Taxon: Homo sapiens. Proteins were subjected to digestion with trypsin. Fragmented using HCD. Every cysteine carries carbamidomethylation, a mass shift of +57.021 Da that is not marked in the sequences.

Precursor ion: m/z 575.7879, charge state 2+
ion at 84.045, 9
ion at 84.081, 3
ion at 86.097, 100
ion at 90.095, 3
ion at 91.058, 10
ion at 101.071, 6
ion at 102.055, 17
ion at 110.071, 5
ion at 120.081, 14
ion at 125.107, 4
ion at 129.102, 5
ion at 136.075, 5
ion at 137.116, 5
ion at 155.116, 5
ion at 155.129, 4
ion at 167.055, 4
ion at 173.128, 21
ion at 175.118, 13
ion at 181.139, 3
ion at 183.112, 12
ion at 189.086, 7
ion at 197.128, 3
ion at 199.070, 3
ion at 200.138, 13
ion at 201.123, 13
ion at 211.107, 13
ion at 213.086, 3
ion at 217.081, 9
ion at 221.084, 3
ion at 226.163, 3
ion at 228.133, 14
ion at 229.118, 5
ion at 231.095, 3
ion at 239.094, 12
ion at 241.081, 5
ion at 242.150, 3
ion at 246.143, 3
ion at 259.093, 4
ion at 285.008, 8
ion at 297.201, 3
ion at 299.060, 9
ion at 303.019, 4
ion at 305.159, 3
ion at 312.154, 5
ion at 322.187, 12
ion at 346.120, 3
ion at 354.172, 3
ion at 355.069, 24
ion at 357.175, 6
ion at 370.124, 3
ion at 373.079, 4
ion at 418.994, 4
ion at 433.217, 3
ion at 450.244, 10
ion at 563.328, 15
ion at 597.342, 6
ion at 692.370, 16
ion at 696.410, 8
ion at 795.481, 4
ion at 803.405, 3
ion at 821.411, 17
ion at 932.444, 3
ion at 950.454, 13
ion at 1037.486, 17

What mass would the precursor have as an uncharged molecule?
1149.561 Da = 2 × (m/z − 1.00728).

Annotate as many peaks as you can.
{"y1 +R": 175.118, "y2 +F": 322.187, "y3 +Q": 450.244, "y4 +L": 563.328, "y5 +E": 692.370, "y6 +Q(deam)": 821.411, "y7 +E": 950.454, "y8 +S": 1037.486, "b2 +LS": 201.123, "y2-NH3": 305.159, "y3-NH3": 433.217, "y6-H2O": 803.405, "y7-H2O": 932.444, "b2-H2O": 183.112, "b3-H2O": 312.154, "a2": 173.128, "int. SE-CO": 189.086, "int. SE-H2O": 199.070, "int. SE": 217.081, "int. EQ(deam)-CO": 231.095, "int. EQ(deam)-H2O": 241.081, "int. LQ": 242.150, "int. EQ(deam)": 259.093, "int. SEQ(deam)": 346.120, "imm E-H2O": 84.045, "imm L/I": 86.097, "imm Q": 101.071, "imm E": 102.055, "imm F": 120.081}

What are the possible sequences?
#1 LSEQ(deam)ELQFR (99%)